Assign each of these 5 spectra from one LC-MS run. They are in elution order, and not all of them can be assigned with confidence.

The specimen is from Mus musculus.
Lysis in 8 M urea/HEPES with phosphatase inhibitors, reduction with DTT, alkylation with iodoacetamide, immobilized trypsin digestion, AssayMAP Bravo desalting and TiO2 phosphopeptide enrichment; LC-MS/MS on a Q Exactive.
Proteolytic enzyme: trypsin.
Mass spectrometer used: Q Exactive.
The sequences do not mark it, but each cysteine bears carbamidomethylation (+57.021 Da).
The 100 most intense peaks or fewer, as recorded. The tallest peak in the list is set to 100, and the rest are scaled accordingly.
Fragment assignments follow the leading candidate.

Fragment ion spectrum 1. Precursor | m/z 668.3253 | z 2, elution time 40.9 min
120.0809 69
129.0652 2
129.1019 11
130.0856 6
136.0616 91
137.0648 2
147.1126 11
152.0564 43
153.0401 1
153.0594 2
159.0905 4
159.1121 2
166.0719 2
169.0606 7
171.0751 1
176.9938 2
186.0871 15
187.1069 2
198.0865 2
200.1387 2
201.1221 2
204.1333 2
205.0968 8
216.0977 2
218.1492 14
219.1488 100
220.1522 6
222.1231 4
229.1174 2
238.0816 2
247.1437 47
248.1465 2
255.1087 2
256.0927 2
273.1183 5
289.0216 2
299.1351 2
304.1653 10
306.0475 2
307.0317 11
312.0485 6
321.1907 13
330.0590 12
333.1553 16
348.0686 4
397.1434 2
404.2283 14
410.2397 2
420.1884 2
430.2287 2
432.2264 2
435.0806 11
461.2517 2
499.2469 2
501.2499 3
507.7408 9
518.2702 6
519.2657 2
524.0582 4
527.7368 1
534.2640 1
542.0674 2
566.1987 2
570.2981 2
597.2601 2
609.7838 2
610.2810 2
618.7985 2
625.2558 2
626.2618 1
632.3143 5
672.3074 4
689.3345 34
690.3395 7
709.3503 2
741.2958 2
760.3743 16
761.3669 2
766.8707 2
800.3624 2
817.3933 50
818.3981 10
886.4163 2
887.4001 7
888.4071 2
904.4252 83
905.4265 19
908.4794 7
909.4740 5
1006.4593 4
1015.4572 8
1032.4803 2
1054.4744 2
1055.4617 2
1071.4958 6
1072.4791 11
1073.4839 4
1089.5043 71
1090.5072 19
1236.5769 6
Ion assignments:
147.1126 y1 +K
204.1333 y2 +G
817.3933 y6
904.4252 y7 +S
205.0968 b2 +FG
432.2264 b4 +NL
129.1019 y1-H2O
130.0856 y1-NH3
187.1069 y2-NH3
800.3624 y6-NH3
886.4163 y7-H2O
887.4001 y7-NH3
501.2499 b5-H2O
404.2283 a4
120.0809 Imm-F
818.3981 y6 isotope
888.4071 y7-NH3 isotope
905.4265 y7 isotope
Top candidate: FGNLSTY[Phospho]LRGK (confidence 90%)

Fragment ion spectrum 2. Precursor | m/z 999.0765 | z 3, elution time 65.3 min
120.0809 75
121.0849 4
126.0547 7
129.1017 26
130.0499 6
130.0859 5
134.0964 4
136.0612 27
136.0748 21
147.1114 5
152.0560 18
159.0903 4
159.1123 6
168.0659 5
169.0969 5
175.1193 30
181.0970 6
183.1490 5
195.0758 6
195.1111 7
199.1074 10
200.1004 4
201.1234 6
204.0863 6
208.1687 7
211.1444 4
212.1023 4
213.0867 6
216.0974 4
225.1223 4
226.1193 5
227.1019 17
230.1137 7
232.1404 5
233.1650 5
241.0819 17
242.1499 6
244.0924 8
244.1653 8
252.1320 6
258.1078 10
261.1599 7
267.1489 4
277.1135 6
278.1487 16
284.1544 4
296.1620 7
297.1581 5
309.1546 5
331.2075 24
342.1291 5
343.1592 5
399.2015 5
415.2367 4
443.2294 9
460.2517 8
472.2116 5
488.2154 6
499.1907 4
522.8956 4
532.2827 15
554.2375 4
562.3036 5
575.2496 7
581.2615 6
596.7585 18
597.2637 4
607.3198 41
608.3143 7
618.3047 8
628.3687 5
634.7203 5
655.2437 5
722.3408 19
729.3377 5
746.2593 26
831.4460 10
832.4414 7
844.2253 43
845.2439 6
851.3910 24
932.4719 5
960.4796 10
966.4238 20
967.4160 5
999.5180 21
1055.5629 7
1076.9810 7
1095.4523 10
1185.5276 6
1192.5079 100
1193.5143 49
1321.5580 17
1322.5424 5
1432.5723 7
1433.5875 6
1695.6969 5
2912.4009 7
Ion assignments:
175.1193 y1 +R
331.2075 y3 +GV
460.2517 y4 +E
607.3198 y5 +F
722.3408 y6 +D
851.3910 y7 +E
966.4238 y8 +D
1095.4523 y9 +E
1192.5079 y10 +P
596.7585 y10++
1321.5580 y11 +E
844.2253 b6
443.2294 y4-NH3
1432.5723 y12-NH3
746.2593 b6-H3PO4
634.7203 b10-H2O++
181.0970 internal PT-H2O
195.1111 internal PP
199.1074 internal PT
227.1019 internal EP
230.1137 internal QE-CO
233.1650 internal FL-CO
242.1499 internal LQ
258.1078 internal QE
261.1599 internal FL
278.1487 internal PPT-H2O
296.1620 internal PPT
342.1291 internal PED
120.0809 Imm-F
136.0748 Imm-Y
121.0849 Imm-F isotope
597.2637 y10++ isotope
1193.5143 y10 isotope
1433.5875 y12-NH3 isotope
Top candidate: S[Phospho]CSHYEPPTFFLQEPEDEDFEGVR (confidence 50%); SCS[Phospho]HYEPPTFFLQEPEDEDFEGVR (confidence 35%)
These differ only in where the modification sits.

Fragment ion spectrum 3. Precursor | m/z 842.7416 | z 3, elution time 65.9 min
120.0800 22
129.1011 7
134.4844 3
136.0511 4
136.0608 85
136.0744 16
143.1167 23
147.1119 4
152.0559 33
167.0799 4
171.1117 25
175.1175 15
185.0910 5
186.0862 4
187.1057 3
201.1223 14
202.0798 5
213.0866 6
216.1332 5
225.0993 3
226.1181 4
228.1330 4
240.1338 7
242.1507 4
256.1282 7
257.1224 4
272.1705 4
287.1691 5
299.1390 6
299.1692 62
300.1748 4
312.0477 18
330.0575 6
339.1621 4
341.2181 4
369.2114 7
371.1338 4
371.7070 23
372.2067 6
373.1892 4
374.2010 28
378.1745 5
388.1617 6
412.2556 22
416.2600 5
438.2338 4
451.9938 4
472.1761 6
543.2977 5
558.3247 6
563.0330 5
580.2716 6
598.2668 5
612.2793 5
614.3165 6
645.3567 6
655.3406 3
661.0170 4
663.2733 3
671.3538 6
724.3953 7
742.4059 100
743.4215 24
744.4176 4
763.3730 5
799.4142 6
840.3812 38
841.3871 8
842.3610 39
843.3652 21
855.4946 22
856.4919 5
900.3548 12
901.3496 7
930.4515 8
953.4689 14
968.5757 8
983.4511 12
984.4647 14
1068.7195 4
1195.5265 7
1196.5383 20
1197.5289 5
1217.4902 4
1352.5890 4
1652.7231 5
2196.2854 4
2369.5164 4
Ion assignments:
147.1119 y1 +K
472.1761 y4 +SAS[Phospho]
840.3812 y8
953.4689 y9 +L
763.3730 y15++
171.1117 b2 +AV
299.1692 b3 +Q
412.2556 b4 +L
543.2977 b5 +M
671.3538 b6 +Q
799.4142 b7 +Q
930.4515 b8 +M
129.1011 y1-H2O
216.1332 y2-H3PO4
287.1691 y3-H3PO4
374.2010 y4-H3PO4
558.3247 y6-H3PO4
645.3567 y7-H3PO4
742.4059 y8-H3PO4
371.7070 y8-H3PO4++
855.4946 y9-H3PO4
968.5757 y10-H3PO4
983.4511 y19-H2O++
984.4647 b9-NH3
143.1167 a2
167.0799 internal PS-H2O
185.0910 internal PS
186.0862 internal AN
201.1223 internal SI
202.0798 internal NS
228.1330 internal VQ
242.1507 internal QL
256.1282 internal PSA
257.1224 internal QQ
341.2181 internal VQL
369.2114 internal LPSA
373.1892 internal QLM
388.1617 internal MQQ
300.1748 b3 isotope
372.2067 y8-H3PO4++ isotope
841.3871 y8 isotope
856.4919 y9-H3PO4 isotope
Top candidate: AVQLMQQMANSNGSILPSALSAS[Phospho]K (confidence 85%); AVQLMQQMANSNGSILPSALS[Phospho]ASK (confidence 15%)
These differ only in where the modification sits.

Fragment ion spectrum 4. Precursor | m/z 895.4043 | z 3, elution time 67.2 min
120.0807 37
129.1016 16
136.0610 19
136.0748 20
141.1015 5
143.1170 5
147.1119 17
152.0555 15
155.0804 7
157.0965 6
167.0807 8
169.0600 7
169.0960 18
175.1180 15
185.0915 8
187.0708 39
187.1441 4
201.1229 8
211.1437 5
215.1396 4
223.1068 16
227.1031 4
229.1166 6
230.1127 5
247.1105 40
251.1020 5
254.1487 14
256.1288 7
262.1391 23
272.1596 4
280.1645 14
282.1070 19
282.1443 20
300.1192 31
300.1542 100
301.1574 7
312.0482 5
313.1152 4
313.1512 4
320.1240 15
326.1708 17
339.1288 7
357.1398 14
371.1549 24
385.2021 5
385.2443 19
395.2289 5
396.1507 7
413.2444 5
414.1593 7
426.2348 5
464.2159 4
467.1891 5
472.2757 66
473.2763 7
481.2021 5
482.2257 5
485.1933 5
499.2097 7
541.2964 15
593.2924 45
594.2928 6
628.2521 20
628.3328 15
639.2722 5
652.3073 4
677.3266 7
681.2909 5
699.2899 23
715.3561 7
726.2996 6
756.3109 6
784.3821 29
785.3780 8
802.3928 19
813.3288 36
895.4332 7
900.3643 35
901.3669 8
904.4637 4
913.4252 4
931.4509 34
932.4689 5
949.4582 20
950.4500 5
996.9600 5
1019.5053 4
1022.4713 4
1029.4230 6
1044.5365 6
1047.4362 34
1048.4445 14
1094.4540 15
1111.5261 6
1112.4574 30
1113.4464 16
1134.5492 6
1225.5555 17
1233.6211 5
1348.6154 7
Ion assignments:
147.1119 y1 +K
262.1391 y2 +D
472.2757 y4 +PL
639.2722 y5 +S[Phospho]
726.2996 y6 +S
813.3288 y7 +S
900.3643 y8 +S
1047.4362 y9 +F
187.0708 b2 +EG
300.1542 b3 +L
413.2444 b4 +L
1111.5261 b11
1225.5555 b13 +GG
129.1016 y1-H2O
541.2964 y5-H3PO4
628.3328 y6-H3PO4
715.3561 y7-H3PO4
802.3928 y8-H3PO4
949.4582 y9-H3PO4
1029.4230 y9-H2O
169.0600 b2-H2O
282.1443 b3-H2O
395.2289 b4-H2O
1022.4713 b10-H2O
272.1596 a3
385.2443 a4
141.1015 internal PA-CO
155.0804 internal GP
157.0965 internal PS-CO
167.0807 internal PS-H2O
169.0960 internal PA
185.0915 internal PS
201.1229 internal DI-CO
211.1437 internal LP
229.1166 internal DI
256.1288 internal PAS
282.1070 internal PSD-H2O
300.1192 internal PSD
326.1708 internal PLD
357.1398 internal GPSD
371.1549 internal PASD
499.2097 internal PASDQ
628.2521 internal PASDQE
120.0807 Imm-F
301.1574 b3 isotope
473.2763 y4 isotope
901.3669 y8 isotope
1048.4445 y9 isotope
Top candidate: EGLLPASDQEAGGPSDIFSSSS[Phospho]PLDK (confidence 99%)

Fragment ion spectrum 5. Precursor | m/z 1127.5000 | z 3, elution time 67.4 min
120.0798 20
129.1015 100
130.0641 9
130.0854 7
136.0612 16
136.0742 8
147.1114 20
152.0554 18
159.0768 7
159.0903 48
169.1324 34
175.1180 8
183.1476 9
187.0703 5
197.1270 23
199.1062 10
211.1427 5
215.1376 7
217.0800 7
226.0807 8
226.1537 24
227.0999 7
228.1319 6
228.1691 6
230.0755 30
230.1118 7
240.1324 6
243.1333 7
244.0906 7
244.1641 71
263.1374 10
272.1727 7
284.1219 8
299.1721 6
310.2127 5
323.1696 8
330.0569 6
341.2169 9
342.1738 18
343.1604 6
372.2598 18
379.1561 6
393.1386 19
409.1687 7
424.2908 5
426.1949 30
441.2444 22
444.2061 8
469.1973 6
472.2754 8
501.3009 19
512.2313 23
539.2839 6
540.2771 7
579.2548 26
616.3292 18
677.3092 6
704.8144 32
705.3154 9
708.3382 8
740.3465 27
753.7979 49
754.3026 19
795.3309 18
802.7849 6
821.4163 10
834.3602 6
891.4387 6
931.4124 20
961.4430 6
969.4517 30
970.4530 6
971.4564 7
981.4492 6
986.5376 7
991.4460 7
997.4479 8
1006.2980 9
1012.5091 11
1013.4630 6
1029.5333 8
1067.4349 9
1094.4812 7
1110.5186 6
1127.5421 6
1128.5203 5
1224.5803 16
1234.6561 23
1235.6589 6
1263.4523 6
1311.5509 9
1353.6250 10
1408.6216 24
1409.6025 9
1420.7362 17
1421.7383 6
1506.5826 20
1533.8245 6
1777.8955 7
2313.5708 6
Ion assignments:
147.1114 y1 +K
244.1641 y2 +P
372.2598 y3 +K
501.3009 y4 +E
616.3292 y5 +D
961.4430 y8 +ESE
802.7849 y13++
228.1691 b2 +KV
424.2908 b4 +PV
1234.6561 b12
1420.7362 b13 +W
1533.8245 b14 +I
129.1015 y1-H2O
130.0854 y1-NH3
226.1537 y2-H2O
1506.5826 y13-H3PO4
753.7979 y13-H3PO4++
211.1427 b2-NH3
284.1219 internal PEG
512.2313 internal PEGLD
159.0903 Imm-W
754.3026 y13-H3PO4++ isotope
1235.6589 b12 isotope
1421.7383 b13 isotope
Top candidate: KVPVPEGLDLDAWINEPPS[Phospho]DS[Phospho]ESEDEKPK (confidence 80%); KVPVPEGLDLDAWINEPPSDS[Phospho]ES[Phospho]EDEKPK (confidence 5%); KVPVPEGLDLDAWINEPPS[Phospho]DSES[Phospho]EDEKPK (confidence 5%)
These differ only in where the modification sits.